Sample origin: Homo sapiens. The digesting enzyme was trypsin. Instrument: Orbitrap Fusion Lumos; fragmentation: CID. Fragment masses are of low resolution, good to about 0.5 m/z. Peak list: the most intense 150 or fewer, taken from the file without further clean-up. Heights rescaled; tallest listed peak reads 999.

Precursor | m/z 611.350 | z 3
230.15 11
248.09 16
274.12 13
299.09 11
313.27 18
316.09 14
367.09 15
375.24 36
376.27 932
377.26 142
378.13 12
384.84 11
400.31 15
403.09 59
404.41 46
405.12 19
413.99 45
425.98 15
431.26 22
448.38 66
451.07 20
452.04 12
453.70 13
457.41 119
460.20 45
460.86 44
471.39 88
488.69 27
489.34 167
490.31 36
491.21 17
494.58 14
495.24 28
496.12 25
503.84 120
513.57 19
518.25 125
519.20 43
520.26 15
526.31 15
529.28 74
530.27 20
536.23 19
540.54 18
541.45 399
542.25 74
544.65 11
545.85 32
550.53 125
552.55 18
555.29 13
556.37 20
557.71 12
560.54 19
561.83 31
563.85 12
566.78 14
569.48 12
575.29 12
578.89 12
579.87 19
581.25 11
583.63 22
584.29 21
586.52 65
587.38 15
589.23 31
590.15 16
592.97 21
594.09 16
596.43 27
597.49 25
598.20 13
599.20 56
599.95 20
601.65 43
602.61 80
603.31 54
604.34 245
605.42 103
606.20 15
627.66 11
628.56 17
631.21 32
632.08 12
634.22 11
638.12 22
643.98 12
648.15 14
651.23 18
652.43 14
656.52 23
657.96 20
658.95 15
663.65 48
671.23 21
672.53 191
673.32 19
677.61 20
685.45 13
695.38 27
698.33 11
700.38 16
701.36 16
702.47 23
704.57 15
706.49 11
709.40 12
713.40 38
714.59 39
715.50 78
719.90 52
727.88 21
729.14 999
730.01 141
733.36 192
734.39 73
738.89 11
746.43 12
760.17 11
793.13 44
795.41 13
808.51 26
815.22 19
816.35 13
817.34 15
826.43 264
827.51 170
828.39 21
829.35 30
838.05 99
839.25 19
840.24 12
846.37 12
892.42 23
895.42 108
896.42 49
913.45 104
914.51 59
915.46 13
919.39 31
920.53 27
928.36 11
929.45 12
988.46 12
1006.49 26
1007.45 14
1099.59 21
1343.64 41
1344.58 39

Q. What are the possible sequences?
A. [+229.1629]-AIDPSISWEDIK[+229.1629]
Confidence in the match: very high, 99%

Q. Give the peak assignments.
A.
y1: 376.27
y1 13C: 377.26
b7^2: 457.41
y5^2: 460.20
y2-H2O: 471.39
y2: 489.34
y2 13C: 490.31
y6^2: 503.84
b3: 529.28
b3 13C: 530.27
b8-H2O^2: 541.45
b8^2: 550.53
y3: 604.34
y3 13C: 605.42
b10^2: 672.53
b5-H2O: 695.38
b5: 713.40
b11^2: 729.14
y4: 733.36
y4 13C: 734.39
b6: 826.43
b6 13C: 827.51
b7-H2O: 895.42
b7-H2O 13C: 896.42
b7: 913.45
b7 13C: 914.51
y5: 919.39
y6: 1006.49
y6 13C: 1007.45
b8: 1099.59
b10: 1343.64
b10 13C: 1344.58